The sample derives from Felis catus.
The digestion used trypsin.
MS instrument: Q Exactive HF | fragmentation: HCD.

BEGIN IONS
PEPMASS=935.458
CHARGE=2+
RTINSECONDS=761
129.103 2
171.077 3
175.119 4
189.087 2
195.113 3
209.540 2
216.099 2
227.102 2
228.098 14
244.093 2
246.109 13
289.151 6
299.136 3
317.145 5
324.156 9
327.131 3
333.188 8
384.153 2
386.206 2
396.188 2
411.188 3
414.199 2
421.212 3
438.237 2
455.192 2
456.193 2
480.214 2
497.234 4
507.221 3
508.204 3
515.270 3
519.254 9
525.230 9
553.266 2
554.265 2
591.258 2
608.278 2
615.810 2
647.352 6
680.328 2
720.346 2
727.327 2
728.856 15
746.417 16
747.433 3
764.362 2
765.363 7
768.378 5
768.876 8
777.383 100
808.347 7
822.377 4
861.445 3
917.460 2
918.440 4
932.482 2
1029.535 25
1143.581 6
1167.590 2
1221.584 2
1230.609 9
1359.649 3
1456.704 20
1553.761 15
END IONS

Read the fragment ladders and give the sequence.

The precursor m/z of 935.458 at charge 2+ translates to a neutral mass of 1868.901 Da.

y series, C-terminal end first, starting from the mass of water plus a proton (19.018):
y1 175.119: +156.101 = R
y3 333.188: +158.069 = a gap consistent with A + S, or G + T
y(n) 519.254: +186.066 = a gap consistent with W, or A + D, or E + G
y(n) 647.352: +128.098 = K
y(n) 746.417: +99.065 = V
y(n) 861.445: +115.028 = D
y(n) 932.482: +71.037 = A
y(n) 1029.535: +97.053 = P
y(n) 1143.581: +114.046 = N
y(n) 1230.609: +87.028 = S
y(n) 1359.649: +129.040 = E
y(n) 1456.704: +97.055 = P
y(n) 1553.761: +97.057 = P
From the final y ion to the whole peptide (MH+): 316.15 = a gap consistent with C(+57.02) + R

The b ions, taken from the N-terminus, build up from a proton (1.007):
b2 189.087: +188.080 = a gap consistent with G + M, or S + T
b3 246.109: +57.022 = G
b4 317.145: +71.036 = A
b5 414.199: +97.054 = P
b(n) 727.327: +313.128 = unidentified residues

Together the steps give [188.080 Da]GAPPESNPADVK[186.066 Da][158.069 Da]R, with each open stretch written as its mass.

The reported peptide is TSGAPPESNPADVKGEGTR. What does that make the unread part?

- TS: calculated 188.080, observed 188.080
- GE: calculated 186.064, observed 186.066
- GT: calculated 158.069, observed 158.069
The peptide's calculated mass is 1868.886 Da.

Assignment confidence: 99%
Peak labels: y1 (175.119) | y3 (333.188) | y5 (519.254) | y6 (647.352) | y7 (746.417) | y8 (861.445) | y9 (932.482) | y10 (1029.535) | y10²⁺ (515.270) | y11 (1143.581) | y12 (1230.609) | y12²⁺ (615.810) | y13 (1359.649) | y13²⁺ (680.328) | y14 (1456.704) | y14²⁺ (728.856) | y15 (1553.761) | y15²⁺ (777.383) | b2 (189.087) | b3 (246.109) | b4 (317.145) | b5 (414.199) | b8 (727.327) | y14-NH3²⁺ (720.346) | y15-H2O²⁺ (768.378) | y15-NH3²⁺ (768.876) | b2-H2O (171.077) | b3-H2O (228.098) | b4-H2O (299.136) | b5-H2O (396.188) | a4 (289.151) | a5 (386.206) | int PP (195.113) | int SGA (216.099) | int PE (227.102) | int GEG (244.093) | int PPE (324.156) | int PPES (411.188) | int PPESN (525.230)